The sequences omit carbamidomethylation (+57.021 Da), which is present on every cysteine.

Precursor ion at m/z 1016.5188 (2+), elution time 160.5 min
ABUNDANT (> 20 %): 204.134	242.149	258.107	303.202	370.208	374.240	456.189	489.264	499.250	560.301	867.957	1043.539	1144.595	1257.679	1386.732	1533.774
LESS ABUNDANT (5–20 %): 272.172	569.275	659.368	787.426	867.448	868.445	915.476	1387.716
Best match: LQQEFELTQQQVADAVGK (prob. 0.99)
PTMs: none | Formula: C88H142N24O31 | Mass error: -2.1 ppm | Cleavages seen: 15 of 17 | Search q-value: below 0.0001 | Neutral mass: 2031.023 Da
Labelled peaks: 204.13 -> y2, 242.15 -> b2, 258.11 -> int QE, 303.20 -> y3, 370.21 -> b3, 374.24 -> y4, 489.26 -> y5, 499.25 -> b4, 560.30 -> y6, 659.37 -> y7, 787.43 -> y8, 915.48 -> y9, 1043.54 -> y10, 1144.60 -> y11, 1257.68 -> y12, 1386.73 -> y13, 1533.77 -> y14

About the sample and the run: The sample was obtained from Pseudomonas putida KT2440. Experimental condition: strain: PaW85 (KT2440 isogenic); material: whole cells; genotype: rluA deletion; medium: M9 glucose + casamino acids; time: mid-log phase. Peptides were generated by digestion with trypsin. The instrument used was LTQ Orbitrap XL.